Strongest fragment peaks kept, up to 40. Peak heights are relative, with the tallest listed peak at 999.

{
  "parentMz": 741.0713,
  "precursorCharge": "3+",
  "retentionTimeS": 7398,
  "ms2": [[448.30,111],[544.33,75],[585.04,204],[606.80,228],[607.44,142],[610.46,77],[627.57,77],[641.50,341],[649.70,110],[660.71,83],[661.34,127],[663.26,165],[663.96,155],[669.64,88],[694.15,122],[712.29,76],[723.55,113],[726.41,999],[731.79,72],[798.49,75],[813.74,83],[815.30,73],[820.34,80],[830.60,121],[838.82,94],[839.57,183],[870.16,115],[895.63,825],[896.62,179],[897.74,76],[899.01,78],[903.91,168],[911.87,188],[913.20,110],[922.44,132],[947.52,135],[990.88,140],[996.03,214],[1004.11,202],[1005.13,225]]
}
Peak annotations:
726.41: y13++
839.57: y15++ +PE
913.20: y16++ +F
1005.13: y18++ +AL
544.33: b5
813.74: b15++
870.16: b16++ +L
922.44: b9-H2O
641.50: y11++ or b6
Peptide: IVALFPEAVEGQENQLLNTK[Label:13C(6)15N(2)] - 60%

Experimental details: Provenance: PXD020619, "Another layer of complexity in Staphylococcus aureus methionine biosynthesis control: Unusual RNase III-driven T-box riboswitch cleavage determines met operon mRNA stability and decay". Species: Staphylococcus aureus subsp. aureus str. Newman. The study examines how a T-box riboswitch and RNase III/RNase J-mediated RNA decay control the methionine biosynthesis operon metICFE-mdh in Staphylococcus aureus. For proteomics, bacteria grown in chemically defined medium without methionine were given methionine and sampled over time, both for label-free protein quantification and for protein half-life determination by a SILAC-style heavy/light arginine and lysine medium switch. The sample was digested using trypsin. The fragmentation method was CID. Low-resolution MS/MS; allow 0.5 m/z on fragment masses.